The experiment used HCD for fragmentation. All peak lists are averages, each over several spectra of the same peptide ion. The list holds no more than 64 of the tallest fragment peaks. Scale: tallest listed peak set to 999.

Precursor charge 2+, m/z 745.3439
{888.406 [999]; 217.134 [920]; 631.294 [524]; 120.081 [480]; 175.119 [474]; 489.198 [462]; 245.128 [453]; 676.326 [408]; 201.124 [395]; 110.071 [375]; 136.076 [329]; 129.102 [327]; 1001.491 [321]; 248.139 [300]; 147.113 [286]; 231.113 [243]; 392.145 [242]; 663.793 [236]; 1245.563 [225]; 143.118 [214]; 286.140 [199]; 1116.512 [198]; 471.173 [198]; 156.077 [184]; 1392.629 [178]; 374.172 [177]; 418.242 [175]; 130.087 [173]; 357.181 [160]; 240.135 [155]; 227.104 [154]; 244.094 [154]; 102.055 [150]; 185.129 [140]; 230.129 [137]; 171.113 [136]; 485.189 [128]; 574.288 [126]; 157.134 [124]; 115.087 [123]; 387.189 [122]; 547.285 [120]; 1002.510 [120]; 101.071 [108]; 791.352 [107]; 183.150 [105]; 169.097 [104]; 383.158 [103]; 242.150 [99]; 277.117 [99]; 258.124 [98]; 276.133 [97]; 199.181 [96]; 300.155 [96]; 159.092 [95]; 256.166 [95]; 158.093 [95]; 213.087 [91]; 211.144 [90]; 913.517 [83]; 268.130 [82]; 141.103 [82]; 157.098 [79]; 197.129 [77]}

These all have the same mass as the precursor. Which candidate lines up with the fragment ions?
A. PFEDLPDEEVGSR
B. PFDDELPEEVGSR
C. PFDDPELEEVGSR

Answer: A

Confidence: 0.99
Peak assignments: 102.055 [immonium E] | 120.081 [immonium F] | 129.102 [int(VG-CO)] | 157.098 [int(VG)] | 158.093 [y1-NH3+] | 175.119 [y1+] | 183.150 [int(LP-CO)] | 211.144 [int(LP)] | 213.087 [int(PD)] | 217.134 [a2+] | 245.128 [b2+] | 268.130 [int(EVG-H2O)] | 277.117 [int(FE)] | 286.140 [int(EVG)] | 374.172 [b3+] | 392.145 [int(FED)] | 418.242 [y4+] | 471.173 [int(PDEE)] | 489.198 [b4+] | 547.285 [y5+] | 676.326 [y6+] | 791.352 [y7+] | 888.406 [y8+] | 1001.491 [y9+] | 1002.510 [y9+ M+1] | 1116.512 [y10+] | 1245.563 [y11+] | 1392.629 [y12+]